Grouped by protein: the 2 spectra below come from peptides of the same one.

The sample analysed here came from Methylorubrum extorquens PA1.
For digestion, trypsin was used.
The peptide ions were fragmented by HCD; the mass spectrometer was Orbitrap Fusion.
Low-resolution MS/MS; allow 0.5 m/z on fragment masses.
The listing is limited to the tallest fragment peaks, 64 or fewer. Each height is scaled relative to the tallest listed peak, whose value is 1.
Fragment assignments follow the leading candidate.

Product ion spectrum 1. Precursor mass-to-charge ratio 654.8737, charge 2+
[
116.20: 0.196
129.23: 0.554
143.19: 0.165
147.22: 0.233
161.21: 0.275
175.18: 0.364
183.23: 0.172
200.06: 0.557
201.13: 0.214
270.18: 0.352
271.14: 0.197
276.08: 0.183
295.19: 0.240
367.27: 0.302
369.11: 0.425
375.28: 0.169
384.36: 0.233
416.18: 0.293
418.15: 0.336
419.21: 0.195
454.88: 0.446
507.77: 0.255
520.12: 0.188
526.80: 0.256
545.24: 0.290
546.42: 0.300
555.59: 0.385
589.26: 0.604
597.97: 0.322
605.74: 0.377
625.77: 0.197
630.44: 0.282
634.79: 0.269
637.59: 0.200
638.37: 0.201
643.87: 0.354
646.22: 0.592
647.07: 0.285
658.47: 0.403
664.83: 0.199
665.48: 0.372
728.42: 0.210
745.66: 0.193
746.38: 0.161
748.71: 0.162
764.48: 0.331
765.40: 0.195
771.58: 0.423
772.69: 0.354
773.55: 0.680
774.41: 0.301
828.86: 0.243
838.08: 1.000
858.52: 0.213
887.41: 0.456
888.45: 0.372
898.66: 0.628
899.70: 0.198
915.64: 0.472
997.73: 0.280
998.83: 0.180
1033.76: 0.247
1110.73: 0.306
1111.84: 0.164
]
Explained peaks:
y1: 175.18
y2: 276.08
y3: 375.28
b5-NH3: 384.36
y8++: 454.88
y5: 545.24
y11++: 597.97
parent-H2O++: 646.22
y6: 658.47
b8-H2O: 746.38
b8: 764.48
b8 M+1: 765.40
y7: 771.58
b11: 1033.76
Shortlist:
#1 GGQGTHLLGLVTR, probability 0.99

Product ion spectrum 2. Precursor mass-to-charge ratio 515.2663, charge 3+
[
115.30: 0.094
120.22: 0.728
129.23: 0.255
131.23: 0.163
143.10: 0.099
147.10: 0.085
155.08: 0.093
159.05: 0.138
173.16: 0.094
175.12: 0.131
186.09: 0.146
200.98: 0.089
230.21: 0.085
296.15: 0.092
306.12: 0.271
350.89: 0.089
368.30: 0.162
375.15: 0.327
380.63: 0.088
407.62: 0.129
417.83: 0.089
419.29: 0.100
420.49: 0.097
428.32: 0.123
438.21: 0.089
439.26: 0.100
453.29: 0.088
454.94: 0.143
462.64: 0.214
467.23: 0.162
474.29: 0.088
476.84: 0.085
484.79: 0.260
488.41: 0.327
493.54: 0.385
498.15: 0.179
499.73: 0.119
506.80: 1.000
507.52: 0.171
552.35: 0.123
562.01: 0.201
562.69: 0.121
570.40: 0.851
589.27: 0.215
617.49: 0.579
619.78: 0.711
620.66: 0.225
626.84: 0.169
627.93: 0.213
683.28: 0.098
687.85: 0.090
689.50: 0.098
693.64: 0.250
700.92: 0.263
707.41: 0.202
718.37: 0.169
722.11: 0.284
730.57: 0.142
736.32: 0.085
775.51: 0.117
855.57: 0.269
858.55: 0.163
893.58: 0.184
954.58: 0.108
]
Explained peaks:
F immonium: 120.22
a2: 131.23
b2: 159.05
y1: 175.12
b3: 306.12
y7++: 428.32
y4: 474.29
y10++: 570.40
y5: 589.27
y11++: 619.78
b7: 689.50
y12++: 693.64
y6: 718.37
y13++: 722.11
y7: 855.57
y8: 954.58
Shortlist:
#1 TGFVGKVHEDELGR, probability 0.99

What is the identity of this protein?
Adenosine kinase (BK022_13395, A0A1S1P509).

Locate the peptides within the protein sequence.
TGFVGKVHEDELGR (76-89), GGQGTHLLGLVTR (241-253).

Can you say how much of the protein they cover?
They account for 27 of the protein's 337 residues (8%).